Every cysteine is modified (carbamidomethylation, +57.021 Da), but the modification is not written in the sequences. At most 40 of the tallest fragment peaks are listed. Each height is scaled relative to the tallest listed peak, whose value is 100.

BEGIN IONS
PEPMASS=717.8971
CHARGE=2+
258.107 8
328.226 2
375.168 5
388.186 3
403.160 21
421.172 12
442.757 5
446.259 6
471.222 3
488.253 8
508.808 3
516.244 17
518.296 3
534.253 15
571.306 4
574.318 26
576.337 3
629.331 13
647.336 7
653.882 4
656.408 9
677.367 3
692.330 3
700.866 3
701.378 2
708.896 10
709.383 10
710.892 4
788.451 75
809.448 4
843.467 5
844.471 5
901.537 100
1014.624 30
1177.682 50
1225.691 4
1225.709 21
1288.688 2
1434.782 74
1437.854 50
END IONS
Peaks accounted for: 446.259 y4; 574.318 y5; 788.451 y6; 901.537 y7; 1014.624 y8; 1177.682 y9; 258.107 b2; 421.172 b3; 534.253 b4; 647.336 b5; 1288.688 b10; 442.757 y7-NH3^2+; 403.160 b3-H2O; 516.244 b4-H2O; 629.331 b5-H2O; 843.467 b6-H2O; 708.896 prec-H2O^2+; 709.383 prec-NH3^2+; 1434.782 prec; 328.226 internal LK[hydroxyisobutyryl]; 518.296 internal QYIL; 571.306 internal LK[hydroxyisobutyryl]QD
Likeliest peptide: EQYILK[hydroxyisobutyryl]QDLAK (fairly confident)
Mods: hydroxyisobutyrylation on K6; Formula: C65H107N15O21; Error: +2.1 ppm; Matched intensity: 78%; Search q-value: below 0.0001; Source protein: Nuclear pore complex protein Nup88 (Nup88, Q8CEC0); Position in protein: 580-590; Measured neutral mass: 1433.780 Da

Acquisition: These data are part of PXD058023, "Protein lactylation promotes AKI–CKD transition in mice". Organism: Mus musculus. Sample details: material: kidney. Digestion of the proteins employed trypsin. The mass spectrometer used for acquisition was timsTOF Pro. Note that fragments of known charge are reported as if singly charged.